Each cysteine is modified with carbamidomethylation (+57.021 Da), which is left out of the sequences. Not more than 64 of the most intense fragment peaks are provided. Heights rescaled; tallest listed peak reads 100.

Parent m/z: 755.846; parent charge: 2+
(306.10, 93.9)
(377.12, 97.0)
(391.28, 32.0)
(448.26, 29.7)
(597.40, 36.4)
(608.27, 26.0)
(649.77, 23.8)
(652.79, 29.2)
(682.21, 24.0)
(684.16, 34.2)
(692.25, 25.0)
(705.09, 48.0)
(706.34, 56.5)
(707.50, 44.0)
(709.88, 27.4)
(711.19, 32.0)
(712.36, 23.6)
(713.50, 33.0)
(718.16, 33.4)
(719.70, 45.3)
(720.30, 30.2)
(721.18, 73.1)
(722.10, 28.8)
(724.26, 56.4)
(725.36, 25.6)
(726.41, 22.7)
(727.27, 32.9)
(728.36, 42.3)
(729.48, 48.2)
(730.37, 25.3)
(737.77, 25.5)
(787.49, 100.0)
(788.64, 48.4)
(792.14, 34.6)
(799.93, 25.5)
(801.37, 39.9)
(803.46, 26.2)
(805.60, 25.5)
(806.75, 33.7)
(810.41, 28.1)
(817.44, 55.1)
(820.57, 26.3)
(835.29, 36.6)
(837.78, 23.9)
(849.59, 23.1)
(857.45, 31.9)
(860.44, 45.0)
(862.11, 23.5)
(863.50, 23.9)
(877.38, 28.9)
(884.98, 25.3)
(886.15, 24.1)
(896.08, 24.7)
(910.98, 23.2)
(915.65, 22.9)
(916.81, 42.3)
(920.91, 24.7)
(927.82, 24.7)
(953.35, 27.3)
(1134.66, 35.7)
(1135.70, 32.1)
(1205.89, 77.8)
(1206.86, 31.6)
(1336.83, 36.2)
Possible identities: {"[Carbamyl]-FEAAETLEEAAMR": "90%"}
Chemical formula: C63H99N17O24S | Calculated mass: 1509.6770 Da | Cleavages seen: 7 of 12 | Protein: Kinesin light chain 1 (KLC1, Q07866) | Residues whose order the peaks leave open: F1-A3, A4-T6
Ion assignments:
306.10  y2
377.12  y3
391.28  b3
448.26  y4
692.25  b6
706.34  y6
787.49  b7-H2O
788.64  b7-H2O isotope
805.60  b7
1134.66  b10
1135.70  b10 isotope
1336.83  b12

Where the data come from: The sample derives from Homo sapiens. Nuclear extracts of about 2x10^8 38HK cells; tandem affinity purification on IgG Sepharose, TEV cleavage, then calmodulin Sepharose elution; LC-MS/MS on an LTQ Orbitrap Elite, three injections per sample. Recorded for this sample: strain: 38HK (HPV38 E6/E7-transformed keratinocytes); material: nuclear protein extract; extract: tandem affinity purification (IgG then calmodulin). Proteins were proteolysed with trypsin. Mass spectrometer: LTQ Orbitrap Elite. Fragmentation method: CID. The fragment scans are low resolution (about ±0.5 m/z).